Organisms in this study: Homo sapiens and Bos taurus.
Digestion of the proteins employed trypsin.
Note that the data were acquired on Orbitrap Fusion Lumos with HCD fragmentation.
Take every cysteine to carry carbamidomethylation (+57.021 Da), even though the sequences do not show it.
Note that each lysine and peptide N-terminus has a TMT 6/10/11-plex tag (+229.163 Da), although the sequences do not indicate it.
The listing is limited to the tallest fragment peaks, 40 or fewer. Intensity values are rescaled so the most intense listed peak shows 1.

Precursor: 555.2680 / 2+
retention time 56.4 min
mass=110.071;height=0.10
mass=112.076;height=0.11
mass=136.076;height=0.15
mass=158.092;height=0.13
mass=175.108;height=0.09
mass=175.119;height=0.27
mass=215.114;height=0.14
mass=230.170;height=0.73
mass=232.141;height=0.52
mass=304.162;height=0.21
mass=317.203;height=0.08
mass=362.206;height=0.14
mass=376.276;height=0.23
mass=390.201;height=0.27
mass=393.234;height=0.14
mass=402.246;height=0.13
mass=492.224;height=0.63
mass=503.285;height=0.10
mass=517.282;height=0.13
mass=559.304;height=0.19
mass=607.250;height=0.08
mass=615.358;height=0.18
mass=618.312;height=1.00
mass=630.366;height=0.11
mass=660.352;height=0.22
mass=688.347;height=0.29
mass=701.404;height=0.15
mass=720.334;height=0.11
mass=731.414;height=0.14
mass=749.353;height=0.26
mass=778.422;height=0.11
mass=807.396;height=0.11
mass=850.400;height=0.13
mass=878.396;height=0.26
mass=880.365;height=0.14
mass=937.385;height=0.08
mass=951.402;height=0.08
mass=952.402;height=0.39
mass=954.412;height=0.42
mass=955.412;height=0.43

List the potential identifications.
1. CLDMEGR - confident

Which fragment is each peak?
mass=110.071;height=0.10 ?
mass=112.076;height=0.11 ?
mass=136.076;height=0.15 ?
mass=158.092;height=0.13 y1-NH3
mass=175.108;height=0.09 ?
mass=175.119;height=0.27 y1
mass=215.114;height=0.14 y2-NH3
mass=230.170;height=0.73 cleaved tag
mass=232.141;height=0.52 y2
mass=304.162;height=0.21 ?
mass=317.203;height=0.08 ?
mass=362.206;height=0.14 a1
mass=376.276;height=0.23 ?
mass=390.201;height=0.27 b1
mass=393.234;height=0.14 ?
mass=402.246;height=0.13 ?
mass=492.224;height=0.63 y4
mass=503.285;height=0.10 b2
mass=517.282;height=0.13 ?
mass=559.304;height=0.19 ?
mass=607.250;height=0.08 y5
mass=615.358;height=0.18 ?
mass=618.312;height=1.00 b3
mass=630.366;height=0.11 ?
mass=660.352;height=0.22 ?
mass=688.347;height=0.29 ?
mass=701.404;height=0.15 ?
mass=720.334;height=0.11 y6
mass=731.414;height=0.14 ?
mass=749.353;height=0.26 b4
mass=778.422;height=0.11 ?
mass=807.396;height=0.11 ?
mass=850.400;height=0.13 a5
mass=878.396;height=0.26 b5
mass=880.365;height=0.14 ?
mass=937.385;height=0.08 ?
mass=951.402;height=0.08 ?
mass=952.402;height=0.39 ?
mass=954.412;height=0.42 ?
mass=955.412;height=0.43 ?

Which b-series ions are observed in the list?
b1, b2, b3, b4 and b5.